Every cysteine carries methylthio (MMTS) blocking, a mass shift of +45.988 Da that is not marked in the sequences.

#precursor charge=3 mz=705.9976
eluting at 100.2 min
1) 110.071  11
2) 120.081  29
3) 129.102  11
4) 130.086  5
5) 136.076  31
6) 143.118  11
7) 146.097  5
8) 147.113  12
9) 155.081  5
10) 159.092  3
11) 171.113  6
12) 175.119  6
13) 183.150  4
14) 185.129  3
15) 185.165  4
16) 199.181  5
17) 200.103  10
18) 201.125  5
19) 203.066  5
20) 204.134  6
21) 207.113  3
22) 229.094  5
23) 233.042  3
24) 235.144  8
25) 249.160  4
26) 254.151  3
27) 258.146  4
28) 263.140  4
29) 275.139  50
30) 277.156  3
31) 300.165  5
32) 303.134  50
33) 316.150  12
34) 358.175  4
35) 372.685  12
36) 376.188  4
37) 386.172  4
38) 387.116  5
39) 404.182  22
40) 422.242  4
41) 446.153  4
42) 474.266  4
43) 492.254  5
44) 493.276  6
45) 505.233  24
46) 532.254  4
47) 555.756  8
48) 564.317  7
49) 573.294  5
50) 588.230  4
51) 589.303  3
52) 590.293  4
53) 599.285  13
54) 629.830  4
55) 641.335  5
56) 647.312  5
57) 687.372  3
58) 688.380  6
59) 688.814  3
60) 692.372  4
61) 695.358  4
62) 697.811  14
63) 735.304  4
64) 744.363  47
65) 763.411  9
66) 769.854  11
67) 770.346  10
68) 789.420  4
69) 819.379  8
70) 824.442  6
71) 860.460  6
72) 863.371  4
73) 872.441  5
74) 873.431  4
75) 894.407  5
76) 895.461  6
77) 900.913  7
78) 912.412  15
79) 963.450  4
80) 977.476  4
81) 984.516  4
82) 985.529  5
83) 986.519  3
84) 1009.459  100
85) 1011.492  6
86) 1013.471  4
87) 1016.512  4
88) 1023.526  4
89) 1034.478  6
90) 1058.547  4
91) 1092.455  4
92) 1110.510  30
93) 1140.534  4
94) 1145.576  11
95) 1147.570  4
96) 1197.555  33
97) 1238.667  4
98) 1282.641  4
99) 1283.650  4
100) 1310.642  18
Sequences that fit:
- SDIYVCMISYAHNVAAQGK (very high)
Elemental formula: C91H142N24O28S3; Precursor mass error: +5.8 ppm; Intensity explained: 18%; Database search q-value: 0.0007; Taxon: Rattus norvegicus
Explained peaks: immonium H 110.071, y1-H2O 129.102, y1-NH3 130.086, immonium Y 136.076, y1 147.113, b2 203.066, y2 204.134, b3 316.150, y5 474.266, y11²⁺ 573.294, y12²⁺ 629.830, y7 687.372, y13²⁺ 695.358, y14²⁺ 769.854, y15²⁺ 819.379, y8 824.442, y9 895.461, y16²⁺ 900.913, y10 1058.547, y11 1145.576

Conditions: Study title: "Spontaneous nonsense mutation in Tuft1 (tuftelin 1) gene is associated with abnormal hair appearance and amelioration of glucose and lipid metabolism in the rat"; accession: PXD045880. Sampled organism(s): Rattus norvegicus. The sample: strain: BXH6 recombinant inbred; material: liver; genotype: Tuft1 nonsense mutant. Digest: trypsin. Acquired on Orbitrap Exploris 480 with HCD.